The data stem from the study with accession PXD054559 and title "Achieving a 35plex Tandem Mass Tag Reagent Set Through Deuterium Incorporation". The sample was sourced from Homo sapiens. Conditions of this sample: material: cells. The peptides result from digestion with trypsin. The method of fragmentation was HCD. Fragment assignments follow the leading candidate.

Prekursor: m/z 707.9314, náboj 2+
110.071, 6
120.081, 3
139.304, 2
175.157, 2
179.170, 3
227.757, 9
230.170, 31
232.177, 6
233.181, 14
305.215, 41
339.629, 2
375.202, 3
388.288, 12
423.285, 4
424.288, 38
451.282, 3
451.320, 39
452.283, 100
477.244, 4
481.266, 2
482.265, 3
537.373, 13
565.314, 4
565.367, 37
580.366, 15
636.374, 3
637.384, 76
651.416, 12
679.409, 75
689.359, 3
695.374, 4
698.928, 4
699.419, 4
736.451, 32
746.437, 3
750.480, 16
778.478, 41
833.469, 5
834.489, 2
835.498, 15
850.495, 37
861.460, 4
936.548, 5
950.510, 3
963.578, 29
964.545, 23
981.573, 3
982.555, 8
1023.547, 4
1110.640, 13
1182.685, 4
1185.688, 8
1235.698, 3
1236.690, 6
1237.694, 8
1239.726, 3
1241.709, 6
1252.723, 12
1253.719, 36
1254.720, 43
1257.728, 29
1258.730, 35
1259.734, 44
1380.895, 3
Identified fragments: y1 at 451.32; y2 at 580.37; y3 at 637.38; y4 at 736.45; y5 at 850.50; y6 at 963.58; b1 at 452.28; b2 at 565.37; b3 at 679.41; b4 at 778.48; b5 at 835.50; b6 at 964.55; y5-NH3 at 833.47; a1 at 424.29; a2 at 537.37; a3 at 651.42; a4 at 750.48; a6 at 936.55; precursor-H2O^2 at 698.93; precursor-NH3^2 at 699.42; imm. F at 120.08; whole tag at 305.22
Assignment: [TMTpro]-FINVGEK[TMTpro] - very high, 99%
Mods: a TMTpro tag on the N-terminus and a TMTpro tag on K7 | Calculated monoisotopic mass: 1413.8477 Da | Matched intensity: 62% | Bond coverage: 6 of 6 | Measured neutral mass: 1413.848 Da